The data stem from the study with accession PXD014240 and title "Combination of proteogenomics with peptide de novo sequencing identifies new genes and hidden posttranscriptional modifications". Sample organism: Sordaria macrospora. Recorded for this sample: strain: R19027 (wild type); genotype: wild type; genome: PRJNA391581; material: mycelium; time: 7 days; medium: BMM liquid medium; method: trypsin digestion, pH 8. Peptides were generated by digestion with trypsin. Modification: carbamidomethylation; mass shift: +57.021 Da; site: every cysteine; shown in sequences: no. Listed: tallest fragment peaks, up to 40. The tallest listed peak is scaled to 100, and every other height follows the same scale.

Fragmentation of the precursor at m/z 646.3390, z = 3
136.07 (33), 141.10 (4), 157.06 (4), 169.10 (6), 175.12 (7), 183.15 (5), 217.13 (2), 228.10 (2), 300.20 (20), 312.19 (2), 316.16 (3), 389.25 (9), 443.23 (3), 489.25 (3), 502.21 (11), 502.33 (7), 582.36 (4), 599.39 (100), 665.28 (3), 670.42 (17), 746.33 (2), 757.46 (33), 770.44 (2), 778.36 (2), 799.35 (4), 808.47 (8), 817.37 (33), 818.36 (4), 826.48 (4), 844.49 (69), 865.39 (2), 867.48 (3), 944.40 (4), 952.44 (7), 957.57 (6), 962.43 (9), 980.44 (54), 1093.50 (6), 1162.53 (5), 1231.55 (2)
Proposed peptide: APFPTSTDYLSSAPLTLR
Chance of being right: 99%
Theoretical neutral mass: 1935.9942 Da
Explained intensity: 83%
Protein: Scavenger mRNA decapping enzyme (SMACR_07057, A0A8S8ZF18)
Residues: 48-65
Neutral mass: 1935.995 Da
Residues whose order the peaks leave open: A1-P2, P4-D8, T16-L17
Fragment assignments:
ion	m/z
y5	599.39
y8	844.49
b9	980.44
b8	817.37
y7	757.46
y5++	300.20
y6	670.42
int. PTSTD	502.21
y3	389.25
b9-H2O	962.43
y4	502.33
a9	952.44
y1	175.12
b2	169.10
y9	957.57
b11-H2O	1162.53
y5-NH3	582.36
a2	141.10
b8-H2O	799.35
y8-H2O	826.48
b3	316.16
int. PFPT	443.23
int. PTSTDY	665.28
int. PLT	312.19